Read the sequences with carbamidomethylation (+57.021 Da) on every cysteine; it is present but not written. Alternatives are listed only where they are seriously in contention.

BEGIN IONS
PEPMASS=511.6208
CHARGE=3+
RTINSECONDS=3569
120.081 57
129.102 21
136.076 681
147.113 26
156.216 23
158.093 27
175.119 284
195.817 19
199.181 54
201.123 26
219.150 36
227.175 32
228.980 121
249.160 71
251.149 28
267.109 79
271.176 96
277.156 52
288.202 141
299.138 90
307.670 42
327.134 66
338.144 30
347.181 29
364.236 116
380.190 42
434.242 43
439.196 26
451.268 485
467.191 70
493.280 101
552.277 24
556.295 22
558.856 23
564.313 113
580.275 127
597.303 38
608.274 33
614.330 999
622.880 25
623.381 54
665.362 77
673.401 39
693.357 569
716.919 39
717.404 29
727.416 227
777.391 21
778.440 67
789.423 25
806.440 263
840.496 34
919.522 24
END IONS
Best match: ILHEAELLYYLR
Posterior probability: 0.99
Share of listed intensity explained: 86%
Cleavages seen: 10 of 11
Precursor neutral mass: 1531.841 Da
Residues whose order the peaks leave open: none
Fragment ions: immonium Y 136.08, y1-NH3 158.09, y1 175.12, a2 199.18, b2 227.18, LY-CO internal 249.16, LH internal 251.15, HE internal 267.11, y2-NH3 271.18, LY internal 277.16, y2 288.20, YY-CO internal 299.14, y4^2+ 307.67, YY internal 327.13, HEA internal 338.14, b6^2+ 347.18, b3 364.24, LHE internal 380.19, y3-NH3 434.24, y3 451.27, HEAE internal 467.19, b4 493.28, b5 564.31, y4-NH3 597.30, y4 614.33, a6 665.36, b6 693.36, y5 727.42, a7 778.44, b7 806.44, y6 840.50, b8 919.52

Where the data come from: Recorded for this sample: organism: Metallosphaera javensis; material: whole cells; treatment: none (host monoculture). Proteolysis: trypsin. The peptide ions were fragmented by HCD; the mass spectrometer was Orbitrap Exploris 480.